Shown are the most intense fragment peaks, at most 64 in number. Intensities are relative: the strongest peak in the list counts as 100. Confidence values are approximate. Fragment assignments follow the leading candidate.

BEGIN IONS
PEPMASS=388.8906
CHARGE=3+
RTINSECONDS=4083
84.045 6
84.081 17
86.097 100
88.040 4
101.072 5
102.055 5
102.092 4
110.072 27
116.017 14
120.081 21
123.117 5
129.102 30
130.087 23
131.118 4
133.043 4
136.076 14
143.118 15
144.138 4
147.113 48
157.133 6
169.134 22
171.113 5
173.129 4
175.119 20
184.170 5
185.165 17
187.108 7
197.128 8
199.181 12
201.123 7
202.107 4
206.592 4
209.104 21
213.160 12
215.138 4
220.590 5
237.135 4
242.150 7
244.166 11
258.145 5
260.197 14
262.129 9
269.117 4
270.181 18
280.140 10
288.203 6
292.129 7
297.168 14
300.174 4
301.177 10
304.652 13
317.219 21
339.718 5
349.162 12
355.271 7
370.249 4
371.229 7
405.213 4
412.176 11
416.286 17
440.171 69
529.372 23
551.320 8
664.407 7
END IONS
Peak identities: 84.081 immonium K-NH3, 86.097 immonium L/I, 110.072 immonium H, 129.102 y1-H2O, 130.087 y1-NH3, 133.043 immonium C(cam), 143.118 internal-GI-CO, 147.113 y1, 169.134 internal-PV-CO, 171.113 internal-GI, 185.165 internal-VL-CO, 197.128 internal-PV, 209.104 b2, 213.160 internal-VL, 220.590 b4^2, 260.197 y2, 262.129 b3-H2O, 269.117 b5^2, 270.181 internal-LVG, 280.140 b3, 317.219 y3, 412.176 a4, 416.286 y4, 440.171 b4, 529.372 y5
Putative peptide: HAAC[+57.0215]PVLVGIK
Assignment confidence: confident
Theoretical neutral mass: 1163.6485 Da
Bonds covered: 9 of 10
Source protein: Prolyl 4-hydroxylase subunit alpha-1 (dpy-18, Q10576)
Species: Caenorhabditis elegans
Residues the ladder does not order: H1-A2

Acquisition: Organisms in this study: Caenorhabditis elegans and Homo sapiens. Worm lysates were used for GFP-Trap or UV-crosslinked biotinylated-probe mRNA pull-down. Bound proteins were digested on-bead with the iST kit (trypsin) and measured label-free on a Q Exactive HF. The protease here was trypsin. Acquisition: HCD on Q Exactive HF.